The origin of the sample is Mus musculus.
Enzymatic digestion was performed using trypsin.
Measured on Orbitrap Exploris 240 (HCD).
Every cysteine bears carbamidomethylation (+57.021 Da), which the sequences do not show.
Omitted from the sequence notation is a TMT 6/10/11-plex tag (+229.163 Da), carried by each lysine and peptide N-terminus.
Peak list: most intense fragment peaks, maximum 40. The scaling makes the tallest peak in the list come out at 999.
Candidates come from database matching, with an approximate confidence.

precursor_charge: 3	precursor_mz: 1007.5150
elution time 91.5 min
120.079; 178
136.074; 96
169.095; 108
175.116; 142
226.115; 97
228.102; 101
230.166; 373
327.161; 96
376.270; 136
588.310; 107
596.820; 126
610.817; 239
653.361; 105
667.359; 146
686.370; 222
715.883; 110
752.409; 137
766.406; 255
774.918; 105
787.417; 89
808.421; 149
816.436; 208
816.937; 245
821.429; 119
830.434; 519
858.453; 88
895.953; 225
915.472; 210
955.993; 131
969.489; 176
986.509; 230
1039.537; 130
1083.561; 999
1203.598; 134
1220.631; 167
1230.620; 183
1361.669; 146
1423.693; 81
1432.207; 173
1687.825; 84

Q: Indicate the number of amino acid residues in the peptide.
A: A total of 26 residues.

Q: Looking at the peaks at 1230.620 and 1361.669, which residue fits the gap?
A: For a gap of 131.049, the match is methionine (M), with residue mass 131.040.

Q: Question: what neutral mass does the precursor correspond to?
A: 3019.523 Da, obtained as 3 × (m/z − 1.00728).

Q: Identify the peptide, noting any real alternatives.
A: AGTEIRFSELPTQMFPAGATPAEITR
Assignment confidence: 99%

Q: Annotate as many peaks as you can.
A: 1083.561 y11 | 830.434 b13^2 | 230.166 tag ion | 766.406 b12^2 | 610.817 b9^2 | 986.509 y10 | 895.953 b14^2 | 686.370 y6 | 915.472 y9 | 1230.620 y12 | 120.079 imm(F) | 969.489 b15^2 | 1220.631 b9 | 1361.669 y13 | 667.359 b10^2 | 175.116 y1 | 1203.598 b9-NH3 | 821.429 b13-H2O^2 | 715.883 b11^2 | 169.095 int. PA | 588.310 b4 | 226.115 int. PAG | 327.161 int. PTQ | 787.417 y7 | 858.453 y8 | 1687.825 y16

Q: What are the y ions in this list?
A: y1, y6, y7, y8, y9, y10, y11, y12, y13 and y16.